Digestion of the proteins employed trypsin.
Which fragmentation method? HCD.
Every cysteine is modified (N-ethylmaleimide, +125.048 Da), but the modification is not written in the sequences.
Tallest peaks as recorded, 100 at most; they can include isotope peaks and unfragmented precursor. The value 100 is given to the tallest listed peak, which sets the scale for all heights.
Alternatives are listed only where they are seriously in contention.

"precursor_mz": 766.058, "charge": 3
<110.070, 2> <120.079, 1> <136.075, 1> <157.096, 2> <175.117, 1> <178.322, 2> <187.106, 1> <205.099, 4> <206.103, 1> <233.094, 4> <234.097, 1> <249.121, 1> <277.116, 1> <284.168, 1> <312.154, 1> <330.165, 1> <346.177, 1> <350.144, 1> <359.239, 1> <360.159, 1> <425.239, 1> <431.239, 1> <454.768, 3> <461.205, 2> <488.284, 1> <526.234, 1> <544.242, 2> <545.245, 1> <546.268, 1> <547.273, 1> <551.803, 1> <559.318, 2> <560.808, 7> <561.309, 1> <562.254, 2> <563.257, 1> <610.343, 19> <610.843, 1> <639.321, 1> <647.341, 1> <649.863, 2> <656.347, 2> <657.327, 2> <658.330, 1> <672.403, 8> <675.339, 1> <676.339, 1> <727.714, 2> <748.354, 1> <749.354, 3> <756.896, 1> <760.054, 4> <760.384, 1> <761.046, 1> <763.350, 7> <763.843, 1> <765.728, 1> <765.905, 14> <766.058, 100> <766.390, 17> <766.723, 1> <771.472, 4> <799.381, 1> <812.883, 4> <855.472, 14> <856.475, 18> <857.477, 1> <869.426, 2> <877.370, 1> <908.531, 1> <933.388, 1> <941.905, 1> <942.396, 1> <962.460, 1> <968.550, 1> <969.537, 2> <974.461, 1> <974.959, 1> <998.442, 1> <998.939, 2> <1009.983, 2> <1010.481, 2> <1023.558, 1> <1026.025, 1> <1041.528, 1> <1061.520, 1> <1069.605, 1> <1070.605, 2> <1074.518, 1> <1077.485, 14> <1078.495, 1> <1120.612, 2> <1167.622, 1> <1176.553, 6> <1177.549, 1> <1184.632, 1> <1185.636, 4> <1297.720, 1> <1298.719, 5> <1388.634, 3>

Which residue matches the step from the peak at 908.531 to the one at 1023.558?
That is a gap of 115.027, so it matches aspartate (D) (residue mass 115.027).

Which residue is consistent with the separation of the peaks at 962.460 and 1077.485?
The observed gap, 115.025, agrees with the residue mass of aspartate (D), 115.027.

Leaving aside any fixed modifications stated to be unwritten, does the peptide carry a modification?
No, none to report.

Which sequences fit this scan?
DVDALREYDVPDHVLAELAR
Estimated confidence: firm, 99%
Other candidates: n/a

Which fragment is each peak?
ion	m/z
y1	175.117
y3	359.239
y4	488.284
y5	559.318
y6	672.403
y7	771.472
y8	908.531
y8++	454.768
y9	1023.558
y10	1120.612
y10++	560.808
y11++	610.343
y17+++	656.347
y18++	1041.528
y19+++	727.714
b8	962.460
b9	1077.485
b10	1176.553
b12	1388.634
b13++	763.350
b14++	812.883
b15++	869.426
b19++	1061.520
y10-H2O++	551.803
a2	187.106
precursor-H2O+++	760.054
precursor+++	766.058
int(DVP)	312.154
int(PDH)	350.144
immonium H	110.070
immonium Y	136.075
y10++ M+1	561.309
y11++ M+1	610.843
precursor-H2O+++ M+1	760.384
precursor+++ M+1	766.390
precursor+++ M+2	766.723
b9 M+1	1078.495
b10 M+1	1177.549